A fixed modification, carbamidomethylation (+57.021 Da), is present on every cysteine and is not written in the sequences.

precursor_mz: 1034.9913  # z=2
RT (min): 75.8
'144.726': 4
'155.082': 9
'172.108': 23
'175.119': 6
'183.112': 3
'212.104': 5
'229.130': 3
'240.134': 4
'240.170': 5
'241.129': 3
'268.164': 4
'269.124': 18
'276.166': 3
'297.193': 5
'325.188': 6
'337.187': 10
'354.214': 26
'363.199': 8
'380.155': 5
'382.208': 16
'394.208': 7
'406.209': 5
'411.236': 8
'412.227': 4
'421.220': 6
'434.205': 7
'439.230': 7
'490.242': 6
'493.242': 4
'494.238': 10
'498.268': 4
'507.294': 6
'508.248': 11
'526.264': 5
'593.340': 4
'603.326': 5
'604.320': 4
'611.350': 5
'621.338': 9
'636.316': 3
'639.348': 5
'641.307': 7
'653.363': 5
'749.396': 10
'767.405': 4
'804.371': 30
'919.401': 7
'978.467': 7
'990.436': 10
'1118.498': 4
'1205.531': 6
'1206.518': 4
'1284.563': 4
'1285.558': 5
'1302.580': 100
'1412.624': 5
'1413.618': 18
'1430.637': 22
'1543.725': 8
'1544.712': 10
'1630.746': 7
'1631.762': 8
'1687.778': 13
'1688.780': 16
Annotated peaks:
| m/z | ion |
|---|---|
| 155.082 | internal GP |
| 175.119 | y1 |
| 212.104 | b3 |
| 241.129 | a4 |
| 268.164 | internal PGL |
| 269.124 | b4 |
| 276.166 | y2 |
| 325.188 | internal GPGL |
| 354.214 | a5 |
| 363.199 | y3 |
| 382.208 | b5 |
| 411.236 | a6 |
| 421.220 | b6-H2O |
| 439.230 | b6 |
| 494.238 | y4 |
| 498.268 | a7 |
| 508.248 | b7-H2O |
| 526.264 | b7 |
| 611.350 | a8 |
| 621.338 | b8-H2O |
| 639.348 | b8 |
| 641.307 | y5 |
| 749.396 | b9-H2O |
| 767.405 | b9 |
| 804.371 | y6 |
| 919.401 | y7 |
| 990.436 | y8 |
| 1118.498 | y9 |
| 1205.531 | y10 |
| 1284.563 | y11-H2O |
| 1285.558 | y11-NH3 |
| 1302.580 | y11 |
| 1412.624 | y12-H2O |
| 1413.618 | y12-NH3 |
| 1430.637 | y12 |
| 1543.725 | y13 |
| 1630.746 | y14 |
| 1631.762 | y14 isotope |
| 1687.778 | y15 |
| 1688.780 | b17-H2O |
Candidates:
1. GGPGLGSIQPSQADYFMSTR [near certain, 99%]
Modifications: none | Formula: C89H137N25O30S | Share of listed intensity explained: 76% | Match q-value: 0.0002 | Protein: Ferredoxin/flavodoxin oxidoreductase,alpha subunit (CD630_01160, Q18CK8) | Species: Clostridioides difficile | Measured neutral mass: 2067.968 Da | Order taken from the database: G1-P3

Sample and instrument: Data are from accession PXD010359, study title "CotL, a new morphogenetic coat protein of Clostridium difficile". Taxon: Clostridioides difficile 630. Protease: trypsin. Peptides were fragmented with HCD and the spectra were recorded on Q Exactive HF.